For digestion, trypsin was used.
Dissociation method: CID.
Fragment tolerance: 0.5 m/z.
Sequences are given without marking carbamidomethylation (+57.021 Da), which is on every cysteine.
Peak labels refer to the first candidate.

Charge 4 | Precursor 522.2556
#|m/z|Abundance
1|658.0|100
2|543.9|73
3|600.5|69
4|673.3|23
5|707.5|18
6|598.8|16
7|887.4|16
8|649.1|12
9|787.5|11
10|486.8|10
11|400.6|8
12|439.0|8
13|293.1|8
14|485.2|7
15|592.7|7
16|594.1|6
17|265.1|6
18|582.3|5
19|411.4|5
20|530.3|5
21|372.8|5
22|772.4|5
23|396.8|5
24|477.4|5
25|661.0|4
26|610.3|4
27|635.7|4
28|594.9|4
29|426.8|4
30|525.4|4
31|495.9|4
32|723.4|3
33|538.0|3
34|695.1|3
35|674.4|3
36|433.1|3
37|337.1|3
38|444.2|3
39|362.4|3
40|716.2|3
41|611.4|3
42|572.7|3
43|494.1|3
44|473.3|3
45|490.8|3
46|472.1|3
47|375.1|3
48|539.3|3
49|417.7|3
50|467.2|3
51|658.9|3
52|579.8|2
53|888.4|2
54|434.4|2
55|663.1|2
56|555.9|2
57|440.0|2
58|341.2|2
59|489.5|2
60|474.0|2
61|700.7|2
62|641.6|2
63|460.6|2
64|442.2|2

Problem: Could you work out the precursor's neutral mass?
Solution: In daltons, 2084.993, from (m/z − 1.00728) × 4.

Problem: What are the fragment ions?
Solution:
* 411.4 = y3
* 539.3 = y4
* 610.3 = y5
* 543.9 = y9 2+
* 600.5 = y10 2+
* 400.6 = y10 3+
* 658.0 = y11 2+
* 439.0 = y11 3+
* 707.5 = y12 2+
* 787.5 = y13 2+
* 598.8 = y15 3+
* 293.1 = b2
* 673.3 = b5
* 772.4 = b6
* 887.4 = b7
* 649.1 = y11-H2O 2+
* 674.4 = b5 isotope
* 888.4 = b7 isotope

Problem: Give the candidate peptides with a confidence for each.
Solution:
  YEGYCVDLAYEIAKHVR, probability 99%

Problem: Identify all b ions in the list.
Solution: b2, b5, b6 and b7.